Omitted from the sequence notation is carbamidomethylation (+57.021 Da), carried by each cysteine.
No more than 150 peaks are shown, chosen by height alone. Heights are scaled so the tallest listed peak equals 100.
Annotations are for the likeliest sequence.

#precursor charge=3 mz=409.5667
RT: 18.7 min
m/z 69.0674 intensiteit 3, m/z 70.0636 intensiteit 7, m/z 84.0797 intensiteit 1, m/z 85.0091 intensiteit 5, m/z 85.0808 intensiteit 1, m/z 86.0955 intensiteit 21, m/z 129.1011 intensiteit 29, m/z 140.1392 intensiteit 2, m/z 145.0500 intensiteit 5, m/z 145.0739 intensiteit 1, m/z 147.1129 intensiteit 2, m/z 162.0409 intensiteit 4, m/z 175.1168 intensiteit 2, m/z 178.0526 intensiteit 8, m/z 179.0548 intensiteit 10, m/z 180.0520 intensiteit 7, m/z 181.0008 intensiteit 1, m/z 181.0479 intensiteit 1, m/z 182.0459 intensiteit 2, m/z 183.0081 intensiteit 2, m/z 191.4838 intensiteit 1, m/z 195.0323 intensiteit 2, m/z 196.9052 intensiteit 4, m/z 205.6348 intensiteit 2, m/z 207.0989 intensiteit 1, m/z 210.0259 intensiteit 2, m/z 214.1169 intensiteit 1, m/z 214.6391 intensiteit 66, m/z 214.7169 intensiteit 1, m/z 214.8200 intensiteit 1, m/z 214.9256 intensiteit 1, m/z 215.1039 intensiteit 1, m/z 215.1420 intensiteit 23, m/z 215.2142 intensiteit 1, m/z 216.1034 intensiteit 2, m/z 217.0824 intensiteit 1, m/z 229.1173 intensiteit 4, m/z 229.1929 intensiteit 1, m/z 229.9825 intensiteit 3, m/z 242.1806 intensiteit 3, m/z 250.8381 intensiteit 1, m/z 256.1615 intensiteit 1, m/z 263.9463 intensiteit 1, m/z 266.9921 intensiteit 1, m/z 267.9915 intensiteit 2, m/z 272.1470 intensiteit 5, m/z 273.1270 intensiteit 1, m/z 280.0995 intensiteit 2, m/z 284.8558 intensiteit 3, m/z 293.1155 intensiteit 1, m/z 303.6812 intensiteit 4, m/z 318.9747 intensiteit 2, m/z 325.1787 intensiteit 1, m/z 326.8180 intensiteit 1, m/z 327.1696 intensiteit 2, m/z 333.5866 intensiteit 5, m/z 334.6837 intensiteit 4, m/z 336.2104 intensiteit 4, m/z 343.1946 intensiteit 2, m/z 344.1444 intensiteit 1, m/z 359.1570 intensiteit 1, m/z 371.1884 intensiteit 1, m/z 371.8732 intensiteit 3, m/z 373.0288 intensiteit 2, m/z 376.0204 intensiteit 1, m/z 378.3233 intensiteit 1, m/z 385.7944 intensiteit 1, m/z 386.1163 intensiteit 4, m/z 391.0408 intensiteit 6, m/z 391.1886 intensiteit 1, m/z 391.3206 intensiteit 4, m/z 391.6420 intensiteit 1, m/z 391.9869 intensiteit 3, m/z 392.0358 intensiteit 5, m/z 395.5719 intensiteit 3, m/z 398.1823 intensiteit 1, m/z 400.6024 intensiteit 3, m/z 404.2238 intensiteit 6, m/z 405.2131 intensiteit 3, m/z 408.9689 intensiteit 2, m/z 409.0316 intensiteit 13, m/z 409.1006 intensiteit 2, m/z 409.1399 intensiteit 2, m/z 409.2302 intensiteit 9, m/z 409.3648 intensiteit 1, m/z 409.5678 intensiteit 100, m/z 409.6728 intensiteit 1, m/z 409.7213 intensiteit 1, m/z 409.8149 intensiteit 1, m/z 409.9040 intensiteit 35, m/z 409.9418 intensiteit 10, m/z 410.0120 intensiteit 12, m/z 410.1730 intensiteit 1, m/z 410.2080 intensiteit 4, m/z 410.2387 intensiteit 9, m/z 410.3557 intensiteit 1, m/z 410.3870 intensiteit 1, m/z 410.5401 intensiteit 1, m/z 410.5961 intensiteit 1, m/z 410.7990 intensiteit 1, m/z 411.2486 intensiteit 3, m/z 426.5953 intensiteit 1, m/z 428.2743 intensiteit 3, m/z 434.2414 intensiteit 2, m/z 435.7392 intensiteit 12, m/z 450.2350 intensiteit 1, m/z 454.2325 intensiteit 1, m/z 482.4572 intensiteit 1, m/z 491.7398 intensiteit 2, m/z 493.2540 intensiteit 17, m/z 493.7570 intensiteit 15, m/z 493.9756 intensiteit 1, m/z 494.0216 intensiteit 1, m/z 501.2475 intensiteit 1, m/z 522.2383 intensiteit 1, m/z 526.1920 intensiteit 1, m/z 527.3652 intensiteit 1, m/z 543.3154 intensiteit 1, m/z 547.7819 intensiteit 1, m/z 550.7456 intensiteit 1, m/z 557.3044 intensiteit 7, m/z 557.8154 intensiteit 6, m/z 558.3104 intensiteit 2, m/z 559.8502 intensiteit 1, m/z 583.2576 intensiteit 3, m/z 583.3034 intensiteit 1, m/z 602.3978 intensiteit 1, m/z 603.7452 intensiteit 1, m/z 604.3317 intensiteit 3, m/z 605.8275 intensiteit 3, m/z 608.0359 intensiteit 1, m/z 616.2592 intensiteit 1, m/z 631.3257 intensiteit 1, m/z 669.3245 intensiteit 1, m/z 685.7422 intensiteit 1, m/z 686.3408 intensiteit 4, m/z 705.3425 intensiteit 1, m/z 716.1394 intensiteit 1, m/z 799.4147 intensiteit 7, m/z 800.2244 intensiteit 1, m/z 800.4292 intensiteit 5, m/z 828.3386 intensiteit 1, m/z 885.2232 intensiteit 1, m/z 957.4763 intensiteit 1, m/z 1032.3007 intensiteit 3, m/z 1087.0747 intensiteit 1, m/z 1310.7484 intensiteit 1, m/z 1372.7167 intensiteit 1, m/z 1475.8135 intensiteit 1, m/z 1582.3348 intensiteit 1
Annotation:
175.1168,y1
428.2743,y3
214.6391,y3++
272.1470,y4++
435.7392,y7++
493.2540,y8++
557.3044,y9++
242.1806,b2
799.4147,b7
411.2486,y3-NH3
343.1946,int. KDV
344.1444,int. VED
70.0636,immonium P
84.0797,immonium K-NH3
86.0955,immonium L/I
493.7570,y8++ M+1
Call: IKDVVEDPRR
Probability correct: 95%
PTMs: none | Molecular formula: C52H91N17O17 | Precursor mass error: +0.3 ppm | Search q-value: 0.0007 | Protein: dihydrolipoyllysine-residue succinyltransferase (L484_011938, W9R4B7) | Location: 410-419 | Measured neutral mass: 1225.678 Da | Residues whose order the peaks leave open: V4-E6, P8-R9

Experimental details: Sample species: Morus alba. Conditions of this sample: material: suspension culture cells; extract: total protein, phenol extraction, tryptic digest; time: 48 h. Digested with trypsin. Mass spectrometer: 6550 iFunnel Q-TOF LC/MS. Fragmentation method: CID.